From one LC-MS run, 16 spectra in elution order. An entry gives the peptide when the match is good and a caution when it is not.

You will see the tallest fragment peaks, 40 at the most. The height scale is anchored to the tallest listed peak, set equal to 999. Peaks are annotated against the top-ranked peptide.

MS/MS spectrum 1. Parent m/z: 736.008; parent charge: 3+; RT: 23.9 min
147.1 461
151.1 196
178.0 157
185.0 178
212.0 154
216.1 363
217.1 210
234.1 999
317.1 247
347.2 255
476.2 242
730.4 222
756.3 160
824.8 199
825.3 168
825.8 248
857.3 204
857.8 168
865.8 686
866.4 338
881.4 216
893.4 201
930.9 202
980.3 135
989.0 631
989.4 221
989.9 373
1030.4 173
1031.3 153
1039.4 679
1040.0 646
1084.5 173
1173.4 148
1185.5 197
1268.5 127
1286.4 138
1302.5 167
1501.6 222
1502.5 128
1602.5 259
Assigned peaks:
147.1: y1
234.1: y2
347.2: y3
476.2: y4
893.4: y8
824.8: y14^2
881.4: y15^2
989.0: y17^2
1039.4: y18^2
317.1: b3
865.8: b15^2
930.9: b16^2
216.1: y2-H2O
212.0: b2-H2O
857.3: b15-NH3^2 or b15-H2O^2
1030.4: b18^2 or y18-H2O^2
730.4: prec-H2O^3
Match: KTSQLTDH(cam)SEETNSDELSK, 0.30; alternatively KTSQLTDHSEE(cam)TNSDELSK, 0.15; alternatively KTSQLTDHSE(cam)ETNSDELSK, 0.15; alternatively KTSQLTD(cam)HSEETNSDELSK, 0.05; alternatively none of these, 0.35
These differ only in where the modification sits.

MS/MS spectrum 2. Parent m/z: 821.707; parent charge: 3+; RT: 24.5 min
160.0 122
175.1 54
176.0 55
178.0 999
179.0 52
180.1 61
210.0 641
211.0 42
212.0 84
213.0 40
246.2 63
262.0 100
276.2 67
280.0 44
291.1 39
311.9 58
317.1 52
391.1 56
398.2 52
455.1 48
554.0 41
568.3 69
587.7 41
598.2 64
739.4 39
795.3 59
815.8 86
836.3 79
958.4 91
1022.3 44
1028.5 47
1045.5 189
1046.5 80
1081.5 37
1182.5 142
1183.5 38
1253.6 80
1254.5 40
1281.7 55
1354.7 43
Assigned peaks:
175.1: y1
795.3: y6
398.2: y6^2
958.4: y7
1045.5: y8
1182.5: y9
1253.6: y10
1354.7: y11
568.3: b5
836.3: b8
1022.3: b10
815.8: prec-H2O^3
1046.5: y8 iso1
1183.5: y9 iso1
1254.5: y10 iso1
Match: (cam)-RPGAEPGNEGSTAHSYNQYSQR, 0.25; alternatively RPGAE(cam)PGNEGSTAHSYNQYSQR, 0.15; alternatively none of these, 0.60
These differ only in where the modification sits.

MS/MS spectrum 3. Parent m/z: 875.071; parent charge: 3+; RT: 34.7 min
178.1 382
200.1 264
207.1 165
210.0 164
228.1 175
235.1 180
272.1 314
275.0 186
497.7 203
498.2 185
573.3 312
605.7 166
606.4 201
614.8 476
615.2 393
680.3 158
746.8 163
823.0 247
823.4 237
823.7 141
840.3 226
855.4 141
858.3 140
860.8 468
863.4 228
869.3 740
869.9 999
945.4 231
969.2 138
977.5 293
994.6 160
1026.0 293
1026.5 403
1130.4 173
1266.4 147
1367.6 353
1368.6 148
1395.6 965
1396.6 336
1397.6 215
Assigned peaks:
272.1: y2
994.6: y8
497.7: y8^2
614.8: y10^2
1026.0: y18^2
573.3: b4
945.4: b8
1266.4: b11
1395.6: b12
746.8: b13^2
680.3: y6-NH3
840.3: y14^2 or y7-NH3
977.5: y17^2 or y8-NH3
869.3: prec-H2O^3
1396.6: b12 iso1
Match: C(pyrocam)IC(cam)RPGFAPSHEPHHC(cam)TPARPR, 0.40; alternatively none of these, 0.60

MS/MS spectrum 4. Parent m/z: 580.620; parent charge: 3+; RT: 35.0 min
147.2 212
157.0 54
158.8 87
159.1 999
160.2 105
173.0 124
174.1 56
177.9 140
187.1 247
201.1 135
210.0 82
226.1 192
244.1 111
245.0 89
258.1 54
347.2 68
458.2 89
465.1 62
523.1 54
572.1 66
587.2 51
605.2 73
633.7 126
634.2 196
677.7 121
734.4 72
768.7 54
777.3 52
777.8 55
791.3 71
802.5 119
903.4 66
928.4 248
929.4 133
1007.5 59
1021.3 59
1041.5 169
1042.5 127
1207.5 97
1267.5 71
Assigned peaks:
147.2: y1
347.2: y3
605.2: y5
734.4: y6
928.4: y7
1041.5: y8
634.2: y10^2
677.7: y11^2
777.8: y13^2
187.1: b2
258.1: b3
458.2: y4-H2O
159.1: a2
929.4: y7 iso1
1042.5: y8 iso1
Match: SVAESPQLH(cam)EEESLK, 0.55; alternatively SVAESPQLHE(cam)EESLK, 0.15; alternatively none of these, 0.30
These differ only in where the modification sits.

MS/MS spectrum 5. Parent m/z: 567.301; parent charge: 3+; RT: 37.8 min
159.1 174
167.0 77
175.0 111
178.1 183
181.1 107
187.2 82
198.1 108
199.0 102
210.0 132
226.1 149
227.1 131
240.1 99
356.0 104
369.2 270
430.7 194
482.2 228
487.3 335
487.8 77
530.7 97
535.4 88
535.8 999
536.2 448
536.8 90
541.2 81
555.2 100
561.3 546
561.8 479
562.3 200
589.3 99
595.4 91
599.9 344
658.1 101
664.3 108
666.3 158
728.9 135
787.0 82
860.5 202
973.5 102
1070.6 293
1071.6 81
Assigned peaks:
175.0: y1
369.2: y3
482.2: y4
595.4: y5
666.3: y6
860.5: y7
430.7: y7^2
973.5: y8
487.3: y8^2
1070.6: y9
535.8: y9^2
599.9: y10^2
664.3: y11^2
728.9: y12^2
187.2: b3^2
226.1: b2-H2O
356.0: b3-NH3
561.3: prec-H2O^3
1071.6: y9 iso1
Match: QDEEKPLH(cam)ALLHGR, 0.75; alternatively none of these, 0.25

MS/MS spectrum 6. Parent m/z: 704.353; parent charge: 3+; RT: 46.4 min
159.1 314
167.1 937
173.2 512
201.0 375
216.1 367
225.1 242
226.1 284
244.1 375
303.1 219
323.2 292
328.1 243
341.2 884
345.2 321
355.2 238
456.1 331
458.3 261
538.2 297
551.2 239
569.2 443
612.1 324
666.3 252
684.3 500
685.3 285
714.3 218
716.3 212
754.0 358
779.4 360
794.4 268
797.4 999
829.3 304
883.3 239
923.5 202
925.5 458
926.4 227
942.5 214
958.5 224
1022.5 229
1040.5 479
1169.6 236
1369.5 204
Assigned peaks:
341.2: y2
456.1: y3
569.2: y4
684.3: y5
797.4: y6
925.5: y7
1040.5: y8
1169.6: y9
1369.5: y11
754.0: y12^2
201.0: b2
458.3: b4
303.1: b5^2
829.3: b7
942.5: b8
323.2: y2-H2O
551.2: y4-H2O
666.3: y5-H2O
1022.5: y8-H2O
714.3: b12^2 or a6
883.3: y14-NH3^2 or y14-H2O^2
926.4: y7 iso1
Match: LSQEFHSLEDKLDLDH(cam)K, 0.75; alternatively none of these, 0.25

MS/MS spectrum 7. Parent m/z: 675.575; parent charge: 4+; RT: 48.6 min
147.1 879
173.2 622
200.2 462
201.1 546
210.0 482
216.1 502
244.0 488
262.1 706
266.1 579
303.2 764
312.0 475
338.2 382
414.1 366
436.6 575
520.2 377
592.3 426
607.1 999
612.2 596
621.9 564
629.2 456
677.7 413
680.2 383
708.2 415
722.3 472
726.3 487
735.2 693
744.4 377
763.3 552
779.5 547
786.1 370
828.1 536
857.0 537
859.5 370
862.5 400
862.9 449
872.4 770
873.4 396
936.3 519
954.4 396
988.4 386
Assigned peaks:
147.1: y1
262.1: y2
520.2: y4
607.1: y5
735.2: y6
872.4: y7
201.1: b2
857.0: b14^2
173.2: a2
873.4: y7 iso1
Match: LSQEFH(cam)SLEDKLDLDHKSEEDK, 0.25; alternatively LSQEFHSLE(cam)DKLDLDHKSEEDK, 0.10; alternatively LSQE(cam)FHSLEDKLDLDHKSEEDK, 0.10; alternatively LSQEFHSLED(cam)KLDLDHKSEEDK, 0.05; alternatively none of these, 0.50
These differ only in where the modification sits.

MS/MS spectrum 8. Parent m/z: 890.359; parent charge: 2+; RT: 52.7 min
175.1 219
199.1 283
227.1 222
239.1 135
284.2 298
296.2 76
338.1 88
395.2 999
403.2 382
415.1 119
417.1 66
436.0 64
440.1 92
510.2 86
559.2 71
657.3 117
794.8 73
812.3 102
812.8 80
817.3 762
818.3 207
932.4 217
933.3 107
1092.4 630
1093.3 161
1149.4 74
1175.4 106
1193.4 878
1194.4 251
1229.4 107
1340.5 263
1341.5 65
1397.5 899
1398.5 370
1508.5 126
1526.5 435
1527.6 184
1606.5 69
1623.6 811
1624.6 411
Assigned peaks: no ion series assigned
Match: not identified

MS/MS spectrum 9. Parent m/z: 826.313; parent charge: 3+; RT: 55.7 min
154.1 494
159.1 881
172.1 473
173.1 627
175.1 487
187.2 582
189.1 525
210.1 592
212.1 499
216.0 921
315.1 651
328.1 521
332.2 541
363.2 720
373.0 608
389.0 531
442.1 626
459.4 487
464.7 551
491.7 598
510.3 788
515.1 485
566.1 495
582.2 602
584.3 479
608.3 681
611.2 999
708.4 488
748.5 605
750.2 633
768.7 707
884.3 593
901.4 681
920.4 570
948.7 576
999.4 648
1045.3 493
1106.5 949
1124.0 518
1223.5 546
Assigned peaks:
175.1: y1
363.2: y3
510.3: y4
611.2: y5
748.5: y6
920.4: y7
1106.5: y8
1045.3: y17^2
332.2: b3
389.0: b4
189.1: a2
159.1: W immonium
Match: SEDGSDC(cam)GDADFDWD(cam)HTFSTR, 0.25; alternatively (cam)-SEDGSDC(cam)GDADFDWDHTFSTR, 0.05; alternatively SEDGSDC(cam)GDADFDWDH(cam)TFSTR, 0.05; alternatively none of these, 0.65
These differ only in where the modification sits.

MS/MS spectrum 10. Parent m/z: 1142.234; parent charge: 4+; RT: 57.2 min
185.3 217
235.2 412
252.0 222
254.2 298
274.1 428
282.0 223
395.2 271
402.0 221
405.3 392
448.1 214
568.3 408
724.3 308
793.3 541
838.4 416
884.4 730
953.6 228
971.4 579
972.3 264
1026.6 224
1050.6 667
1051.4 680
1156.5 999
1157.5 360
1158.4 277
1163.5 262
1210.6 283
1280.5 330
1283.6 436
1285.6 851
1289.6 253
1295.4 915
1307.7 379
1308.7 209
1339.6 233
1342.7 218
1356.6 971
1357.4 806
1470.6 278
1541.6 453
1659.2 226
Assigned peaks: no ion series assigned
Match: unknown

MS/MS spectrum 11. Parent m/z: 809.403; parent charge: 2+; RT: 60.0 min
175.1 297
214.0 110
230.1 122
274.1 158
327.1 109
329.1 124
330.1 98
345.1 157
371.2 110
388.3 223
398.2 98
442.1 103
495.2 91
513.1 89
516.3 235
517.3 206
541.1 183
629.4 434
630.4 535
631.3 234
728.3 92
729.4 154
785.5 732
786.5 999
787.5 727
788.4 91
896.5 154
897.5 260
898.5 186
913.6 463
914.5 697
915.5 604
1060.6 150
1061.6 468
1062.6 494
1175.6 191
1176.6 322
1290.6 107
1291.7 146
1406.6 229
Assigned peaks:
175.1: y1
274.1: y2
388.3: y3
516.3: y4
629.4: y5
728.3: y6
785.5: y7
913.6: y8
1060.6: y9
329.1: b3
371.2: y3-NH3
896.5: y8-NH3
541.1: b5-NH3
Match: DVNDNFQGVLQNVR, 0.99
Mods: none | Elemental formula: C68H108N22O24 | Share of listed intensity explained: 31% | Residues whose order the peaks leave open: D1-N3, D4-N5

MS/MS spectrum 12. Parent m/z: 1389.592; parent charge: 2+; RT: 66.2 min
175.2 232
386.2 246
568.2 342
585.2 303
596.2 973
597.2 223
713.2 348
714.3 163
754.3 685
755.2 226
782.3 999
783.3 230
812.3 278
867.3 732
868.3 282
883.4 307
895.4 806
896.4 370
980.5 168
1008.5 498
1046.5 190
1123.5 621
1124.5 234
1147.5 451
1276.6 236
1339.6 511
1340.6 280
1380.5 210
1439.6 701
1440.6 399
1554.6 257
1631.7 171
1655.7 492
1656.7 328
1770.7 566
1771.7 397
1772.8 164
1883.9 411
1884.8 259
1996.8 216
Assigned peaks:
175.2: y1
585.2: y4
713.2: y5
812.3: y6
883.4: y7
1046.5: y8
1147.5: y9
1276.6: y10
1439.6: y11
1554.6: y12
1655.7: y13
1770.7: y14
1883.9: y15
1996.8: y16
596.2: b5
782.3: b6
895.4: b7
1008.5: b8
1123.5: b9
1339.6: b11
1631.7: b13
754.3: a6
980.5: a8
568.2: a5 or y4-NH3
867.3: a7 or b14^2
1380.5: prec-H2O^2
597.2: b5 iso1
714.3: y5 iso1
783.3: b6 iso1
896.4: b7 iso1
1124.5: b9 iso1
1340.6: b11 iso1
1440.6: y11 iso1
1656.7: y13 iso1
1771.7: y14 iso1
1884.8: y15 iso1
Match: GNDDH(cam)WIIDTDYETYAVQYSC(cam)R, 0.30; alternatively (cam)-GNDDHWIIDTDYETYAVQYSC(cam)R, 0.25; alternatively GND(cam)DHWIIDTDYETYAVQYSC(cam)R, 0.10; alternatively GNDD(cam)HWIIDTDYETYAVQYSC(cam)R, 0.10; alternatively none of these, 0.25
These differ only in where the modification sits.

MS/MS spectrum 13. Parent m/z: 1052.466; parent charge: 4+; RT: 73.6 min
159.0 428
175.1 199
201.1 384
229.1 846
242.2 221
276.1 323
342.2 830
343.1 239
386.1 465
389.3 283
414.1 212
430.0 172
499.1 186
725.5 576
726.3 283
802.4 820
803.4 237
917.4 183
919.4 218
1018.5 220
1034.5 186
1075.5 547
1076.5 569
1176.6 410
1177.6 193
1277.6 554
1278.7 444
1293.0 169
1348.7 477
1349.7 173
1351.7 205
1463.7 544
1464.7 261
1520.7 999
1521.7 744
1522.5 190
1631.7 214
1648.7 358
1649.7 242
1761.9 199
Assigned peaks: no ion series assigned
Match: not identified

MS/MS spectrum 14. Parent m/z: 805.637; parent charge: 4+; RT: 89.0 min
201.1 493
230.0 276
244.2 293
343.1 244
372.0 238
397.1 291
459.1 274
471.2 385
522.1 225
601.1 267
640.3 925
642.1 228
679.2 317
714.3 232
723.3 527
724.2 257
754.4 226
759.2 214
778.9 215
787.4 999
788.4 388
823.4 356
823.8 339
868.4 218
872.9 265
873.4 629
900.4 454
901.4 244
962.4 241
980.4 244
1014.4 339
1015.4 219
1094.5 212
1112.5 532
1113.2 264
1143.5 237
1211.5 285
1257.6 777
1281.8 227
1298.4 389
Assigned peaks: no ion series assigned
Match: unknown

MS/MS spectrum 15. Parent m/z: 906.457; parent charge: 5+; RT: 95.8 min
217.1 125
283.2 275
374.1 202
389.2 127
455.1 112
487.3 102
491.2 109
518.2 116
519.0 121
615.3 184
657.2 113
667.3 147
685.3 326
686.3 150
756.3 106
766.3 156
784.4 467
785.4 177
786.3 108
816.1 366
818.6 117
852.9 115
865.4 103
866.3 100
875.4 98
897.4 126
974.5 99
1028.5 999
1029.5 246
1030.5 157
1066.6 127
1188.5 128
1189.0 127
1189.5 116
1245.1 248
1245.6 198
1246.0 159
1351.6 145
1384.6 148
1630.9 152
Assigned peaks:
1028.5: y8
1384.6: y11
1630.9: y13
816.1: y13^2
865.4: y14^2
1188.5: y19^2
1245.1: y20^2
1351.6: y22^2
685.3: b6
784.4: b7
1066.6: b10
667.3: b6-H2O
766.3: b7-H2O
686.3: b6 iso1
785.4: b7 iso1
1029.5: y8 iso1
Match: LHTDAFVPGQPFELQFLVLENEYQ(-nh3)VFVNNKPIC(cam)QFAHR, 0.30; alternatively LHTDAFVPGQPFELQFLVLEN(-nh3)EYQVFVNNKPIC(cam)QFAHR, 0.05; alternatively none of these, 0.65
These differ only in where the modification sits.

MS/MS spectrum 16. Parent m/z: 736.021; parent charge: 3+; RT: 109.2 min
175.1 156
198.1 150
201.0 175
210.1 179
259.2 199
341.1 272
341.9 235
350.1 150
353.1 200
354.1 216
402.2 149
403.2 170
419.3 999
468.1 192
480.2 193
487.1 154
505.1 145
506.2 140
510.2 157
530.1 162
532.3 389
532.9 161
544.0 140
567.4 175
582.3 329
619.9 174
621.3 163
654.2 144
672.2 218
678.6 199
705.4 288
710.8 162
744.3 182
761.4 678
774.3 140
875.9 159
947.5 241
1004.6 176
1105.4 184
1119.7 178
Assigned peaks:
175.1: y1
419.3: y3
210.1: y3^2
532.3: y4
761.4: y7
947.5: y9
1105.4: y11
341.1: b3
582.3: b5
402.2: y3-NH3
744.3: y7-NH3
621.3: b12-H2O^2
Match: NPELQVDFGTGTGEGGDIPFR, 0.85; alternatively none of these, 0.15
Mods: none | Elemental formula: C96H144N26O34 | Share of listed intensity explained: 44% | Residues whose order the peaks leave open: N1-E3, L4-Q5, V6-T10, G11-T12, G13-E14, G15-D17, P19-F20

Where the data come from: enzyme=trypsin. Fragmentation used: HCD. Fragments were measured at unit resolution, so match them within 0.5 m/z.